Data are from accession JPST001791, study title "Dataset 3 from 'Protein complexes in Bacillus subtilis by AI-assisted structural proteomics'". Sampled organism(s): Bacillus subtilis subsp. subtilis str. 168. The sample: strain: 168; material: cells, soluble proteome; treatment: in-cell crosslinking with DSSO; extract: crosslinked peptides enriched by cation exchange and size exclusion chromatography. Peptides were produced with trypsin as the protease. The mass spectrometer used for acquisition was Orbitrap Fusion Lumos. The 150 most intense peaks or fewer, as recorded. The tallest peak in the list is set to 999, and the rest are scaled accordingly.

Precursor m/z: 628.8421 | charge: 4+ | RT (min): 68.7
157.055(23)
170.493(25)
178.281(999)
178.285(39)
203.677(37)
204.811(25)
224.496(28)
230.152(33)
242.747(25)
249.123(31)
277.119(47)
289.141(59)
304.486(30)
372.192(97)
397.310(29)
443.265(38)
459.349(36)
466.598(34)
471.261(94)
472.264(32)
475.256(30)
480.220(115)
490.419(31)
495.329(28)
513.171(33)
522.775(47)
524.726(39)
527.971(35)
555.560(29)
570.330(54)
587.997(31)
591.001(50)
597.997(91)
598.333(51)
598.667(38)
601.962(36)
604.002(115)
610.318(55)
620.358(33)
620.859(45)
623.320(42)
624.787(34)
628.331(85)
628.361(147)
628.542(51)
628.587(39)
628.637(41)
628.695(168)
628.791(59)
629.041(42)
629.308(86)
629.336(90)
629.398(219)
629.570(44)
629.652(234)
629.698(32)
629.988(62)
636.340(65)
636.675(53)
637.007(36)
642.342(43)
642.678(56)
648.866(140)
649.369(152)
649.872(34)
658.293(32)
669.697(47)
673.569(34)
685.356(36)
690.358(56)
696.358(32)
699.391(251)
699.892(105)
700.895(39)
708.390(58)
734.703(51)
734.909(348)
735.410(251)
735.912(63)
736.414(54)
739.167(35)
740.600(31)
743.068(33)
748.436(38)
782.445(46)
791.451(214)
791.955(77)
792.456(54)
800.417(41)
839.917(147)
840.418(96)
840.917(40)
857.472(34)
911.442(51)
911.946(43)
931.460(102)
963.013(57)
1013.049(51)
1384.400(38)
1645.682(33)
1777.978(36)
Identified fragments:
mz,ion
620.358,y_12(2+)
648.866,y_13(2+)
699.391,y_14(2+)
466.598,y_14(3+)
734.909,y_15(2+)
791.451,y_16(2+)
527.971,y_16(3+)
604.002,y_18(3+)
963.013,y_19(2+)
642.342,y_19(3+)
708.390,y_21(3+)
277.119,b_2
800.417,b_7
931.460,b_8
782.445,y_16-H2O(2+)
372.192,b_3-H2O
471.261,b_4-H2O
570.330,b_5-H2O
685.356,b_6-H2O
249.123,a_2
472.264,b_4-H2O 13C
620.859,y_12(2+) 13C
642.678,y_19(3+) 13C
649.369,y_13(2+) 13C
649.872,y_13(2+) 13C2
699.892,y_14(2+) 13C
735.410,y_15(2+) 13C
735.912,y_15(2+) 13C2
736.414,y_15(2+) 13C3
791.955,y_16(2+) 13C
792.456,y_16(2+) 13C2
Possible sequences:
1. EFIVVDPMLATGGSAVEAIHSLKK (probable, 90%)
Modifications: none
Elemental formula: C113H186N28O34S
Theoretical neutral mass: 2511.3407 Da
Explained intensity: 37%
Taxon: Bacillus subtilis
Precursor neutral mass: 2511.339 Da